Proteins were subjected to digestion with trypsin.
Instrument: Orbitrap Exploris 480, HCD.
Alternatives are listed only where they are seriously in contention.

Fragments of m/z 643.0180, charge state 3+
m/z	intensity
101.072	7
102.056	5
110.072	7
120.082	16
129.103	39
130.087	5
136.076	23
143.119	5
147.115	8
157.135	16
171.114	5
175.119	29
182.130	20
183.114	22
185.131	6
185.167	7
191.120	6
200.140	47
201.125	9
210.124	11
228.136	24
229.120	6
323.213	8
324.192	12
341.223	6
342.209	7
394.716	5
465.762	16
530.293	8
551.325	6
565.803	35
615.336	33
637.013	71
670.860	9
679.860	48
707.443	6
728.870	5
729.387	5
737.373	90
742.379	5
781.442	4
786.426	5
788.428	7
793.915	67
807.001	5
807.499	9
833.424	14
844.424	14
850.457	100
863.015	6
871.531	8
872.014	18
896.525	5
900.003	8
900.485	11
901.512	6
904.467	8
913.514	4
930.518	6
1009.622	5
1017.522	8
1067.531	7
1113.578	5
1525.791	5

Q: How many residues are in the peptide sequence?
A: Length: 17 residues.

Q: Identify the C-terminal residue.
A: Arginine, i.e. R.

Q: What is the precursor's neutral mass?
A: Mass (neutral) 1926.032 Da, computed as (m/z − 1.00728) × 3.

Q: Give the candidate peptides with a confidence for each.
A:
  QVLLDEVAEGNLTRVDR [0.99]

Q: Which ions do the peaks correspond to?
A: y(15) 2+ (850.457), y(13) 2+ (737.373), precursor-H2O 3+ (637.013), y(14) 2+ (793.915), y(12) 2+ (679.860), a(2) (200.140), y(10) 2+ (565.803), y(11) 2+ (615.336), y(1) (175.119), b(2) (228.136), y(8) 2+ (465.762), b(3)-NH3 (324.192), b(2)-H2O (210.124), internal LD-CO (201.125), y(12)-H2O 2+ (670.860), b(3)-H2O (323.213), a(1) (101.072), internal LD (229.120), b(3) (341.223), y(8) (930.518), b(5)-H2O (551.325), internal VA-CO (143.119), imm. E (102.056), internal VA (171.114), y(10)-NH3 (1113.578)

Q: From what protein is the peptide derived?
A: Selenate reductase, YgfK subunit (DEACI_0297, A0A8S0Y4I8), residues 183 to 199.

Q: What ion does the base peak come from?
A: The peak at m/z 850.457 is the ion y(15) 2+, which here means the last 15 residues (LLDEVAEGNLTRVDR), charge 2+.

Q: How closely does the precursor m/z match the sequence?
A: The calculated m/z comes out at 643.0130, for an error of +7.8 ppm.

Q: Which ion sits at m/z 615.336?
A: The signal at m/z 615.336 is annotated y(11) 2+: the last 11 residues (VAEGNLTRVDR), charge 2+.